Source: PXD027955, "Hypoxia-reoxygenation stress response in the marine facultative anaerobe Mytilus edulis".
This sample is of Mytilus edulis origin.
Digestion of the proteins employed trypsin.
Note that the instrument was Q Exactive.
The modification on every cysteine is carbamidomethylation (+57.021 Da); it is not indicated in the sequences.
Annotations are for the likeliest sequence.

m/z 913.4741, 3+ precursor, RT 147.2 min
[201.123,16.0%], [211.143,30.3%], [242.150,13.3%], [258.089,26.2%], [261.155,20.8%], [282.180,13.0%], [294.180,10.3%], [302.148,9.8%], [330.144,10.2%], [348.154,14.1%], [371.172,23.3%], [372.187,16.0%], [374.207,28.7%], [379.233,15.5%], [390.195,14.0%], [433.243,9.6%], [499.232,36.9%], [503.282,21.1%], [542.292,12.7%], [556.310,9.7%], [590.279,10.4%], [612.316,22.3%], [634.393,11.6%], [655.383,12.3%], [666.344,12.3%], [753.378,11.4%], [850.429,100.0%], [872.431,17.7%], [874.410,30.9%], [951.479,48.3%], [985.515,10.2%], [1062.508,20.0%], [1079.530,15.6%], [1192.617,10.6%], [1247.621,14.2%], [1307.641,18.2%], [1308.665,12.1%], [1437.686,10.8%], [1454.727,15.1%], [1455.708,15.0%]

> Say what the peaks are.
- 261.16: y(2) +NK
- 390.20: y(3) +E
- 503.28: y(4) +I
- 666.34: y(5) +Y
- 753.38: y(6) +S
- 850.43: y(7) +P
- 951.48: y(8) +T
- 1079.53: y(9) +Q
- 1192.62: y(10) +L
- 1307.64: y(11) +D
- 1454.73: y(12) +F
- 201.12: b(2) +IS
- 372.19: y(3)-H2O
- 1062.51: y(9)-NH3
- 1437.69: y(12)-NH3
- 282.18: b(3)-H2O
- 379.23: b(4)-H2O
- 655.38: b(6)-H2O
- 211.14: internal-PI
- 242.15: internal-LQ
- 258.09: internal-PC
- 330.14: internal-PSY-H2O
- 348.15: internal-PSY
- 371.17: internal-PCL
- 374.21: internal-PIY
- 499.23: internal-PCLQ
- 590.28: internal-PSYIE
- 612.32: internal-PCLQL

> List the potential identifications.
ISVPIYPCLQLFDLQTPSYIENK
Match confidence: 99%
Next best: none

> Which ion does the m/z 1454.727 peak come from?
The peak at m/z 1454.727 is the ion y(12), which here means the last 12 residues (FDLQTPSYIENK), charge 1+.